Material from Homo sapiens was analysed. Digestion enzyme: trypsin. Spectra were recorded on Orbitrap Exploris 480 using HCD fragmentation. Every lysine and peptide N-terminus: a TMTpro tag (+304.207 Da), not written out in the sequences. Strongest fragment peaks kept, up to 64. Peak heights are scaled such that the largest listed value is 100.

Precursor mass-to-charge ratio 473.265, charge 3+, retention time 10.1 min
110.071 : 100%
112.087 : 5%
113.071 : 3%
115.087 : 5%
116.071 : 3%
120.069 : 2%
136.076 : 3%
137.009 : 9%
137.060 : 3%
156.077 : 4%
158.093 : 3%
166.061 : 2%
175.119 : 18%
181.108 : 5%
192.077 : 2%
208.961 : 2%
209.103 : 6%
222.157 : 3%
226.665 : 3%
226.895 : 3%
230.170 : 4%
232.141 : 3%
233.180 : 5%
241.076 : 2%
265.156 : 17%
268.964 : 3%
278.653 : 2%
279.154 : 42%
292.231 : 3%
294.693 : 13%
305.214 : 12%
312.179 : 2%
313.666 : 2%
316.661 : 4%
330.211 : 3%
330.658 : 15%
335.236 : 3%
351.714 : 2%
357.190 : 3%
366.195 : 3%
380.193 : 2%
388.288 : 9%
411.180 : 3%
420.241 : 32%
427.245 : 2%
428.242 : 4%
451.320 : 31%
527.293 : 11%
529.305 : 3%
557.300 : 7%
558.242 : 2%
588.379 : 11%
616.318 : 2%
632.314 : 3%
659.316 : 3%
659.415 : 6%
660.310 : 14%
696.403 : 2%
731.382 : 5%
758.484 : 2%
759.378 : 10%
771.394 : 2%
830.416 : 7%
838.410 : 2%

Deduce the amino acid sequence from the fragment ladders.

The precursor at m/z 473.265 with charge 3+ has a neutral mass of 1416.773 Da.

y series, reading in from the C-terminus, initial value water plus a proton (19.018):
y1 451.320: +432.302 = K(+304.21)
y2 588.379: +137.059 = H
y3 659.415: +71.036 = A
y4 758.484: +99.069 = V
Last y -> MH+ (whole peptide): 659.30 = a stretch of undetermined residues

The b ladder begins at 1.007 (a proton) and is read from the N-terminus:
b1 420.241: +419.234 = D with the terminal +304.21
b2 557.300: +137.059 = H
b3 660.310: +103.010 = C
b4 759.378: +99.068 = V
b5 830.416: +71.038 = A
Gap from the last b ion to MH+ - H2O: 569.35 = a gap (could be H + K(+304.21), in either order)

The assignment is DHCVAHK, and calculation gives its mass as 1416.779 Da.

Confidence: high
Peak assignments: {"y1 +K": 451.320, "y2 +H": 588.379, "y2^2": 294.693, "y3 +A": 659.415, "y3^2": 330.211, "y4 +V": 758.484, "b1 +D": 420.241, "b2 +H": 557.300, "b2^2": 279.154, "b3 +C": 660.310, "b3^2": 330.658, "b4 +V": 759.378, "b4^2": 380.193, "b5 +A": 830.416, "a2": 529.305, "a3": 632.314, "a4": 731.382, "AH-CO internal": 181.108, "AH internal": 209.103, "HC internal": 241.076, "HCVA internal": 411.180, "Imm-H": 110.071, "intact tag": 305.214}